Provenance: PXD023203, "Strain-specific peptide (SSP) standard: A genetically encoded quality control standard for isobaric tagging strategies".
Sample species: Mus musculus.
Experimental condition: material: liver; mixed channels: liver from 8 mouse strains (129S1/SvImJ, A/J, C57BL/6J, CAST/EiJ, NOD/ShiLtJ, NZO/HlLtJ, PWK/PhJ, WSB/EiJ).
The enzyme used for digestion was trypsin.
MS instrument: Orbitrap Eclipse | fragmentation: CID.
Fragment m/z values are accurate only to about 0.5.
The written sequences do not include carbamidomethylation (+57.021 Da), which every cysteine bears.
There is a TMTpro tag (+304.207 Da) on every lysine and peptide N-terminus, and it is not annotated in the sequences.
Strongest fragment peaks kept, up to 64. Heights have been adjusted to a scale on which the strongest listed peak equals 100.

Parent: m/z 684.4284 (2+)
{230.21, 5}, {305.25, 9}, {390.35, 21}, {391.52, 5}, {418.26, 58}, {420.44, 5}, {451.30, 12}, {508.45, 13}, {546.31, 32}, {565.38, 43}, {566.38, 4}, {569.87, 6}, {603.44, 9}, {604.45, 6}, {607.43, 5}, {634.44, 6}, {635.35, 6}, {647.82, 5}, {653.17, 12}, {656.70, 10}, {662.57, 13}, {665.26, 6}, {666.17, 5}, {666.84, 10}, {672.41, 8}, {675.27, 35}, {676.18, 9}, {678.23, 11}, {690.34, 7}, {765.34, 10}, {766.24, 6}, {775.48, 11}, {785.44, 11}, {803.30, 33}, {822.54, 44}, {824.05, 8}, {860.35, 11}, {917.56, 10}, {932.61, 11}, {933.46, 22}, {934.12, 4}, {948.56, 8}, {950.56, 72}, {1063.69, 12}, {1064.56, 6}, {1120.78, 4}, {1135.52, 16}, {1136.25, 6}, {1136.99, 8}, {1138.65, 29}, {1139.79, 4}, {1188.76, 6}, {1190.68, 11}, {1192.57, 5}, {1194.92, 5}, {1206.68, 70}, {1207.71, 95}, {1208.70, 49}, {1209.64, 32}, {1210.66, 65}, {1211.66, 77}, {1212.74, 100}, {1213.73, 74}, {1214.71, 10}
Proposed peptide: IQGSLGGK - very strong
Mods: only the fixed ones | Calculated monoisotopic mass: 1366.8429 Da | Error: -0.5 ppm | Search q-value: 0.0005 | Neutral mass: 1366.842 Da | Order not shown by the fragments: none
Labelled peaks: 950.56 = y7; 418.26 = b1; 822.54 = y6; 565.38 = y3; 675.27 = precursor-H2O^2; 546.31 = b2; 933.46 = y7-NH3; 390.35 = a1; 508.45 = y2; 451.30 = y1; 785.44 = b5-H2O; 775.48 = a5; 932.61 = y7-H2O; 765.34 = y5; 917.56 = b7; 603.44 = b3; 672.41 = b4-H2O; 690.34 = b4; 766.24 = y5 isotope; 566.38 = y3 isotope